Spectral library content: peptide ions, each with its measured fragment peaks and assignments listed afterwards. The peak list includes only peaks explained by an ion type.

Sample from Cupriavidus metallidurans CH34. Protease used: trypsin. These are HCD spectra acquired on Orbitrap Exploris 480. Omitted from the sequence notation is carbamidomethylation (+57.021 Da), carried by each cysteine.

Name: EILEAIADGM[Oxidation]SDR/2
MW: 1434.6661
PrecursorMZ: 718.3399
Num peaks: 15
175.119 33 y1
215.139 100 a2
243.132 86 b2
314.172 24 internal LEA
338.205 14 b3-H2O
356.211 15 b3
517.234 25 y5-CH4SO
581.229 22 y5
696.263 16 y6
703.296 33 y7-CH4SO
767.297 49 y7
880.386 26 y8
887.424 36 y9-CH4SO
951.419 27 y9
1016.469 25 y10-CH4SO
Assignment confidence: 99%

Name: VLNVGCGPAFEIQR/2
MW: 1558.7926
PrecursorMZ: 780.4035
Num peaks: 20
169.097 7 internal PA
175.119 20 y1
185.165 38 a2
186.124 29 internal NV-CO
213.159 37 b2
214.119 14 internal NV
228.135 16 internal LN
271.140 5 internal NVG
303.179 7 y2
327.202 51 b3
416.260 10 y3
430.736 3 y7++
545.304 11 y4
692.377 9 y5
860.461 27 y7
917.483 44 y8
1077.513 25 y9
1134.534 100 y10
1233.599 20 y11
1347.639 16 y12
Assignment confidence: 99%

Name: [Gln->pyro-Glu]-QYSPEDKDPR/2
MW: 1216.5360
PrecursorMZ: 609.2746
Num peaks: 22
158.092 1 y1-NH3
175.119 15 y1
199.107 3 internal PE-CO
227.102 5 internal PE
244.129 3 internal DK
247.107 3 a2
254.161 2 y2-H2O
255.144 4 y2-NH3
272.171 100 y2
275.103 1 b2
314.134 1 internal SPE
342.129 9 internal PED
359.155 4 internal DKD
362.135 1 b3
429.159 1 internal SPED
470.228 4 internal PEDK
585.251 12 internal PEDKD
630.323 2 y5
759.359 1 y6
856.415 3 y7
928.365 3 b8-H2O
946.377 19 b8
Assignment confidence: 99%